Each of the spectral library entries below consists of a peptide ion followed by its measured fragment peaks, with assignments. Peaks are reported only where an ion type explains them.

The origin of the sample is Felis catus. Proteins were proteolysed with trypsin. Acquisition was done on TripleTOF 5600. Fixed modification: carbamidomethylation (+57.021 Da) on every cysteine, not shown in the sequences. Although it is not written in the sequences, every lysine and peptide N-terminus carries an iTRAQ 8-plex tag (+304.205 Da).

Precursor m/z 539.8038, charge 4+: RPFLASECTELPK
102.055, 12% (immonium E) / 133.041, 9% (immonium C(cam)) / 445.283, 16% (b5^2) / 451.319, 57% (y1)
461.318, 22% (b1) / 488.802, 16% (b6^2) / 548.368, 100% (y2) / 705.449, 7% (b3)
790.528, 10% (a4) / 818.519, 13% (b4) / 958.569, 14% (b6-H2O) / 1105.623, 14% (b7)
1265.648, 15% (b8) / 1348.697, 10% (b9-H2O) / 1495.747, 7% (b10)
Match probability: 0.99

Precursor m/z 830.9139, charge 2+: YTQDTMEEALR
158.093, 2% (y1-NH3) / 175.118, 8% (y1) / 359.241, 8% (y3) / 440.287, 4% (a1)
468.272, 16% (b1) / 488.285, 7% (y4) / 569.331, 3% (b2) / 617.333, 3% (y5)
697.388, 2% (b3) / 812.417, 4% (b4) / 821.904, 5% (parent-H2O^2) / 849.407, 16% (y7)
964.444, 6% (y8) / 1044.492, 2% (b6) / 1092.513, 5% (y9) / 1193.539, 28% (y10)
1302.567, 3% (b8) / 1373.642, 2% (b9) / 1660.821, 100% (parent)
Match probability: 0.99

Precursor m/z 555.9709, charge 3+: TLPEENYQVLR
136.075, 58% (immonium Y) / 158.089, 19% (y1-NH3) / 175.118, 64% (y1) / 199.107, 23% (int(PE-CO))
227.102, 28% (int(PE)) / 288.201, 16% (y2) / 356.148, 16% (int(PEE)) / 378.261, 11% (a1)
387.270, 21% (y3) / 406.260, 100% (b1) / 491.345, 23% (a2) / 498.301, 15% (y4-NH3)
501.332, 24% (b2-H2O) / 515.331, 32% (y4) / 519.350, 44% (b2) / 678.401, 28% (y5)
745.444, 14% (b4) / 792.425, 30% (y6) / 874.488, 10% (b5) / 903.480, 15% (y7-H2O)
904.442, 12% (y7-NH3) / 921.482, 25% (y7) / 1050.529, 35% (y8) / 1147.565, 10% (y9)
Match probability: 0.99

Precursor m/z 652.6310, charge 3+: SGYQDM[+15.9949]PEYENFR
101.070, 16% (immonium Q) / 136.075, 74% (immonium Y) / 175.117, 56% (y1) / 322.193, 31% (y2)
392.251, 16% (b1) / 436.229, 25% (y3) / 449.258, 57% (b2) / 584.338, 66% (a3)
612.331, 42% (b3) / 633.250, 18% (int(PEYEN)) / 728.335, 29% (y5) / 839.357, 23% (y6-H2O)
855.417, 66% (b5) / 954.441, 100% (y7) / 1037.466, 13% (y8-CH4SO)
Match probability: 0.99

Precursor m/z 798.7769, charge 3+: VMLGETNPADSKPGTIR
288.202, 23% (y2) / 376.280, 53% (a1) / 404.288, 100% (b1) / 507.321, 26% (a2)
526.293, 37% (y5-NH3) / 535.318, 63% (b2) / 543.317, 88% (y5) / 648.409, 44% (b3)
705.433, 23% (b4) / 806.472, 23% (a5) / 834.462, 35% (b5) / 917.512, 50% (b6-H2O)
935.535, 25% (b6) / 1045.568, 26% (b15-NH3^2) / 1062.658, 59% (y7) / 1332.653, 35% (b10)
1345.798, 75% (y10) / 1459.840, 26% (y11)
Match probability: 0.99

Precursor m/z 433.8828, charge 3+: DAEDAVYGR
136.078, 15% (immonium Y) / 175.116, 19% (y1) / 215.113, 22% (y2-NH3) / 316.115, 10% (int(AED))
378.173, 15% (y3-NH3) / 395.200, 49% (y3) / 420.239, 100% (b1) / 494.280, 34% (y4)
565.309, 39% (y5) / 680.346, 32% (y6) / 735.338, 21% (b4)
Match probability: 0.99